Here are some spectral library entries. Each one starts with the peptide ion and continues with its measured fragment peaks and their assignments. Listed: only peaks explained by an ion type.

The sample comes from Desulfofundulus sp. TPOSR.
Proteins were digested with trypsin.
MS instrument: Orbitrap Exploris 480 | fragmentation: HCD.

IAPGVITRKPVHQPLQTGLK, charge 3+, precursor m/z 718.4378
129.103 → 3 = y(1)-H2O
130.087 → 2 = y(1)-NH3
147.113 → 4 = y(1)
157.134 → 10 = a(2)
185.129 → 8 = b(2)
254.151 → 4 = int. PGV
418.268 → 2 = y(4)
511.295 → 5 = y(9)^2
657.065 → 100 = y(18)^3
680.745 → 13 = y(19)^3
681.077 → 18 = y(19)^3+i
756.464 → 18 = y(7)
801.980 → 3 = y(14)^2
858.525 → 7 = y(15)^2
859.023 → 8 = y(15)^2+i
867.499 → 2 = y(8)-NH3
884.522 → 3 = y(8)
908.059 → 3 = y(16)^2
936.568 → 9 = y(17)^2
976.582 → 2 = y(18)-NH3^2
985.093 → 28 = y(18)^2
1020.620 → 3 = y(19)^2
1021.593 → 3 = y(9)
Certainty: secure